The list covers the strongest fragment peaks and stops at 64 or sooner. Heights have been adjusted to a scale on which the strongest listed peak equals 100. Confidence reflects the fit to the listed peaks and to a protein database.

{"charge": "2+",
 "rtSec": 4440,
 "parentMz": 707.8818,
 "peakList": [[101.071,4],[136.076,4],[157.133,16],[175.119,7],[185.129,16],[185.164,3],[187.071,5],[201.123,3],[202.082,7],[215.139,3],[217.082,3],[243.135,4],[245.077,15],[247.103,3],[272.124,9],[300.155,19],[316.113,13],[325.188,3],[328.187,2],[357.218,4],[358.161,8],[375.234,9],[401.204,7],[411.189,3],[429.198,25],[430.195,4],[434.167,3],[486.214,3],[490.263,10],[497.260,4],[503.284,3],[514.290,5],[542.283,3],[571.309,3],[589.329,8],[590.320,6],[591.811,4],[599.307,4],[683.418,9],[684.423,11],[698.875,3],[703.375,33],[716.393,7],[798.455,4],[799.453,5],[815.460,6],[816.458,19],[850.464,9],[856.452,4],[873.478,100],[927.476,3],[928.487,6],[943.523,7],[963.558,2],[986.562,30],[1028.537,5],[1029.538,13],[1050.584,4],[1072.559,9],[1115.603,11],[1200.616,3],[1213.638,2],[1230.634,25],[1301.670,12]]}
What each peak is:
175.119,y1
375.234,y3
490.263,y4
589.329,y5
703.375,y6
816.458,y7
873.478,y8
986.562,y9
1115.603,y10
1230.634,y11
1301.670,y12
185.129,b2
300.155,b3
429.198,b4
542.283,b5
599.307,b6
798.455,y7-H2O
856.452,y8-NH3
411.189,b4-H2O
157.133,a2
401.204,a4
514.290,a5
571.309,a6
698.875,p-H2O(2+)
187.071,internal AD
201.123,internal TV
215.139,internal EL-CO
217.082,internal DT
243.135,internal EL
245.077,internal DE
316.113,internal ADE
358.161,internal DEL
430.195,internal NVDT
Peptide: IADELGLNVDTVR (0.99)
PTMs: none | Elemental formula: C60H103N17O22 | Calculated monoisotopic mass: 1413.7464 Da | Matched intensity: 73% | Bonds covered: 11 of 12 | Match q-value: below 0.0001 | Observed mass: 1413.749 Da | Residues whose order the peaks leave open: T11-V12

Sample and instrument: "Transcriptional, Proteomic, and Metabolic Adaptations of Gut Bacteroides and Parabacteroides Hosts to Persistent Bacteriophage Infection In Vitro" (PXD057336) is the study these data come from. For digestion, trypsin was used. The instrument in this experiment was Orbitrap Exploris 480; ions were fragmented by HCD.